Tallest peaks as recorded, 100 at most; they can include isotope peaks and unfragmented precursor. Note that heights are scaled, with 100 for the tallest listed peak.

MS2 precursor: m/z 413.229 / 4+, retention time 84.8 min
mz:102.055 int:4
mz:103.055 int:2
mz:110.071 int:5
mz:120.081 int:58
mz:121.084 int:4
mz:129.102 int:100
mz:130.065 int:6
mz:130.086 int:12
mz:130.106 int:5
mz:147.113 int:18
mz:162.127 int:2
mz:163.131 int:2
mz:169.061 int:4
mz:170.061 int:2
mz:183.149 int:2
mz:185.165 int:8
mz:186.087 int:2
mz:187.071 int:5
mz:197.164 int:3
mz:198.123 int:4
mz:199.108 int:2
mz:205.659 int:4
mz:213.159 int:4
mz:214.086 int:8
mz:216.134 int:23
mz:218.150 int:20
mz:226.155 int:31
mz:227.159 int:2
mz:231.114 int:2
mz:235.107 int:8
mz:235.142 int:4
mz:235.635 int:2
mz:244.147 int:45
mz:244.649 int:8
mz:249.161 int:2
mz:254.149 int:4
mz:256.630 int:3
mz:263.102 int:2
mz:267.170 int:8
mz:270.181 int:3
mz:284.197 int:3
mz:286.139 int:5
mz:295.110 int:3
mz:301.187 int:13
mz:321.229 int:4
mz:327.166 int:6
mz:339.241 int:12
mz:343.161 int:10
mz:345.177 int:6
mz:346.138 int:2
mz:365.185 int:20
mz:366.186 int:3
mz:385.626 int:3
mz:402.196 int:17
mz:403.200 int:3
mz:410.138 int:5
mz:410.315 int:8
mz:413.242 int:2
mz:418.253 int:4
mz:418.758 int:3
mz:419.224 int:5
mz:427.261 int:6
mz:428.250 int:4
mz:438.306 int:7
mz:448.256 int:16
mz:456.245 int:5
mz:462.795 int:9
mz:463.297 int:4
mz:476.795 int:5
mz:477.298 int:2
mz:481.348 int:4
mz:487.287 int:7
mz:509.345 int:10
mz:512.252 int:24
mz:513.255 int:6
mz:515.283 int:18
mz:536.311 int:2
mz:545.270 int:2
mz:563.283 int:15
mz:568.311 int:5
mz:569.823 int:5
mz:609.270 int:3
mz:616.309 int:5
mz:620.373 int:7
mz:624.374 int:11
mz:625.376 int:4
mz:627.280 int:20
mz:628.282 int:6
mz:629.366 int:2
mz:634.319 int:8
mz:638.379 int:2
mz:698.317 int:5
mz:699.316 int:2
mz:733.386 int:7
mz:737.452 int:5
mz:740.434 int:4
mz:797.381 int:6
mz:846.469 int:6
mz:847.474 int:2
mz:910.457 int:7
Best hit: SKEGIPKLVADFM[Oxidation]AK, probability 0.99
Elemental formula: C74H124N18O22S; Explained intensity: 68%; Bond coverage: 12 of 14; Taxon: Homo sapiens; Observed mass: 1648.887 Da; Residues whose order the peaks leave open: S1-K2, P6-K7
Interpreted peaks:
E immonium	102.055
F immonium	120.081
F immonium isotope	121.084
y1-H2O	129.102
y1-NH3	130.086
y1-H2O isotope	130.106
y1	147.113
b2-H2O	198.123
b2-NH3	199.108
b2	216.134
y2	218.150
y4^2+	256.630
internal-LVA	284.197
internal-VAD	286.139
y3-CH4SO	301.187
b3-H2O	327.166
internal-IPK	339.241
b3	345.177
y3	365.185
y3 isotope	366.186
b4	402.196
b4 isotope	403.200
internal-DFM[Oxidation]	410.138
b8-H2O^2+	418.253
b8-H2O^2+ isotope	418.758
b8^2+	427.261
internal-KEGI	428.250
internal-PKLV	438.306
y4-CH4SO	448.256
b9^2+	476.795
b9^2+ isotope	477.298
a5	487.287
internal-PKLVA	509.345
y4	512.252
y4 isotope	513.255
b5	515.283
y10-CH4SO^2+	536.311
y5-CH4SO	563.283
y10^2+	568.311
b11^2+	569.823
y5-H2O	609.270
internal-PKLVAD	624.374
internal-PKLVAD isotope	625.376
y5	627.280
y5 isotope	628.282
y6-CH4SO	634.319
y6	698.317
y6 isotope	699.316
y7-CH4SO	733.386
b7	740.434
y7	797.381
y8-CH4SO	846.469
y8-CH4SO isotope	847.474

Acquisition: The sample analysed here came from Homo sapiens. Conditions of this sample: method: Q Exactive, LC-MS/MS. Digestion protease: trypsin. The peptide ions were fragmented by HCD.